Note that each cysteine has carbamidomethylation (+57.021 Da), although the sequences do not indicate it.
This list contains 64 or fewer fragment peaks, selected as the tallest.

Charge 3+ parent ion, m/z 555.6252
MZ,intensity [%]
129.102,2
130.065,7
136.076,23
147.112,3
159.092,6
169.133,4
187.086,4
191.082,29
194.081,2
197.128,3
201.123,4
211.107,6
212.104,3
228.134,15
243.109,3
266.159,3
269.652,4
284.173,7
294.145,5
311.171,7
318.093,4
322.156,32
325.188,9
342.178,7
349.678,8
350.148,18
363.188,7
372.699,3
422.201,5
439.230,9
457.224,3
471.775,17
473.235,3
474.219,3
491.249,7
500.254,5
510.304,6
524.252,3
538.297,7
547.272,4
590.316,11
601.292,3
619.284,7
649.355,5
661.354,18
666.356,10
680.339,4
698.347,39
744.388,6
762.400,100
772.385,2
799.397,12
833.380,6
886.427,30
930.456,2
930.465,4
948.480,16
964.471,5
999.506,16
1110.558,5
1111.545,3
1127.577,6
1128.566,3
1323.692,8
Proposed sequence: VQNPVQISTPTSEHK (near certain)
PTMs: none | Mass error: +0.5 ppm | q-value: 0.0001 | Protein match: Protein mahjong isoform X1 (LOC113492348, A0A7E5VBG2) | Protein positions: 923-937 | Species: Trichoplusia ni | Observed mass: 1663.854 Da
Peak identities:
129.102: y1-H2O
147.112: y1
169.133: internal-PV-CO
197.128: internal-PV
201.123: internal-IS
211.107: b2-NH3
212.104: internal-NP
228.134: b2
243.109: internal-QN
266.159: y2-H2O
284.173: y2
311.171: internal-NPV
325.188: internal-PVQ
342.178: b3
349.678: y6^2
422.201: b4-NH3
439.230: b4
491.249: y9-H2O^2
500.254: y4
510.304: a5
538.297: b5
601.292: y5
666.356: b6
680.339: y6-H2O
698.347: y6
799.397: y7
886.427: y8
999.506: y9
1110.558: y10-NH3
1127.577: y10
1323.692: y12

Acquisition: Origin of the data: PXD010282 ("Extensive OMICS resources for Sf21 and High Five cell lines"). Organisms in this study: Spodoptera frugiperda and Trichoplusia ni. Digest: trypsin. These are deconvoluted peaks, so an ion of higher charge, the precursor included, can appear at its 1+ m/z.